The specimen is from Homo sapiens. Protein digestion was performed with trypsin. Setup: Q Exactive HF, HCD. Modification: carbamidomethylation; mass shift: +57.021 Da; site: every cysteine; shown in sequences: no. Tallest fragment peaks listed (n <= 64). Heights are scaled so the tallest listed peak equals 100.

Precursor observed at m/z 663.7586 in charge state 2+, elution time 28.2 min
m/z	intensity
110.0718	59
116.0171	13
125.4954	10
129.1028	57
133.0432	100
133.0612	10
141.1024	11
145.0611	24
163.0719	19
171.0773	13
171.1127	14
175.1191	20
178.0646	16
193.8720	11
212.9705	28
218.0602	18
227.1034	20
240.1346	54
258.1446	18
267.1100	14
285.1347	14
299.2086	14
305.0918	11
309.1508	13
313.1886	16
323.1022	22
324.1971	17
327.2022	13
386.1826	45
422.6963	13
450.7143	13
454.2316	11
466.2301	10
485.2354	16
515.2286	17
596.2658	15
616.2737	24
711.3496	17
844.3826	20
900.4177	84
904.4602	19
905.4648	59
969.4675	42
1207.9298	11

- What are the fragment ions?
  163.0719 y2 +GS
323.1022 y3 +C
386.1826 b3 +TFH
515.2286 b4 +E
616.2737 b5 +T
844.3826 b7 +LD
422.6963 b7 2+
145.0611 y2-H2O
305.0918 y3-H2O
711.3496 b6-H2O
110.0718 Imm-H
133.0432 Imm-C(cam)

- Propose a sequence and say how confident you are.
  TFHETLDCCGS 99%